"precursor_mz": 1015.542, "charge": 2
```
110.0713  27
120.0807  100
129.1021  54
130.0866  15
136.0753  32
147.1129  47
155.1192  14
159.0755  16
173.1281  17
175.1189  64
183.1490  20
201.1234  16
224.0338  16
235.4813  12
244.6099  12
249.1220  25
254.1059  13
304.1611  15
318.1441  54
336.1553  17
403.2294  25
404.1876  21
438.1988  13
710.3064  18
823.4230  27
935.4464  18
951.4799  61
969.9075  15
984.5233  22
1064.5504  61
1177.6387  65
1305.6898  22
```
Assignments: {"175.1189": "y1", "304.1611": "y2", "403.2294": "y3", "823.4230": "y7", "951.4799": "y8", "1177.6387": "y10", "249.1220": "b2", "336.1553": "b3", "318.1441": "b3-18", "173.1281": "int(SL-28)", "201.1234": "int(SL)", "120.0807": "imm. F"}
Top candidate: TFSLFQQLIQSSFVVER via the M+1 peak
Reliability: fairly high, 90%
PTMs: none; Monoisotopic mass: 2028.0680 Da; Protein's organism: Homo sapiens; Observed mass: 2029.069 Da (M+1 peak)

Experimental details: The sample under study is from Homo sapiens. Experimental condition: strain: primary erythroid progenitor (CFU-E) cells; material: whole cell lysate; clinical group: healthy donor; treatment: unstimulated, growth factor deprived; method: label-free LC-MS/MS, Q Exactive. Protein cleavage by trypsin. How were the ions fragmented? By HCD.